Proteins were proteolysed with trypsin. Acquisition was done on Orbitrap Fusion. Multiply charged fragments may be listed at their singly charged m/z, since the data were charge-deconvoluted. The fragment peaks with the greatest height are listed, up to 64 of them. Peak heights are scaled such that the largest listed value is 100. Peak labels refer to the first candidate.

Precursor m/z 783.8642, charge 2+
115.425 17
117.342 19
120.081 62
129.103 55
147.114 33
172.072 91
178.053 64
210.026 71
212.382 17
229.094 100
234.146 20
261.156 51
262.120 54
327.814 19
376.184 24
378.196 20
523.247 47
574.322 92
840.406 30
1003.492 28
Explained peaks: {"y1+ +K": 147.114, "y2+ +S": 234.146, "y4+ +SG": 378.196, "y6+ +PV": 574.322, "y9+ +YHE": 1003.492, "b2+ +NG": 172.072, "b3+ +G": 229.094, "y1-H2O+": 129.103, "int. GGF": 262.120, "immonium F": 120.081}
Proposed peptide: NGGFSTYHEPVSGSK
Confidence: 0.99
Monoisotopic mass: 1565.7110 Da | Bond coverage: 7 of 14 | Neutral mass: 1565.714 Da | Order not shown by the fragments: N1-G2, F4-T6, Y7-E9, P10-V11, S12-G13